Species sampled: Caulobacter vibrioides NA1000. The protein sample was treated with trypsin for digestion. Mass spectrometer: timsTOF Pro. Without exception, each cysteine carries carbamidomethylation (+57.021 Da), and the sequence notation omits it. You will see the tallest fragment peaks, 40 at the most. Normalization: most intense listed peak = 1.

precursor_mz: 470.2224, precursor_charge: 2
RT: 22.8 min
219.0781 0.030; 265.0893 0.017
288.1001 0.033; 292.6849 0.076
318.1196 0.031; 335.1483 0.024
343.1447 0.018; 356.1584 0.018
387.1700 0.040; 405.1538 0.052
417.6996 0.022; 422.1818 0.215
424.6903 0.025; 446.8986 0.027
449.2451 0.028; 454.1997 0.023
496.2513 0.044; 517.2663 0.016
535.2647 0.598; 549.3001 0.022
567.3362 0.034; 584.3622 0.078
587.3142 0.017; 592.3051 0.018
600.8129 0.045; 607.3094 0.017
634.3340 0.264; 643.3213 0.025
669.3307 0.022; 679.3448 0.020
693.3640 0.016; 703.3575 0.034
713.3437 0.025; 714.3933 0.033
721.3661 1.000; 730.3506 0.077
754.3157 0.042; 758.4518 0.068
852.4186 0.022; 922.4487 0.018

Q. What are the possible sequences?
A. SMSVISCR (confidence 0.99)

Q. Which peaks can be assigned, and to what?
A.
219.0781 b2
288.1001 b3-H2O
318.1196 y2-NH3
335.1483 y2
387.1700 b4-H2O
405.1538 y3-NH3
417.6996 y7-H2O^2
422.1818 y3
535.2647 y4
634.3340 y5
703.3575 y6-H2O
721.3661 y6

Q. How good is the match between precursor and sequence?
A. Taking 470.2230 as the calculated m/z, the error equals -1.2 ppm.

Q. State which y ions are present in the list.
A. y2, y3, y4, y5 and y6.

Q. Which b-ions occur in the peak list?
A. b2.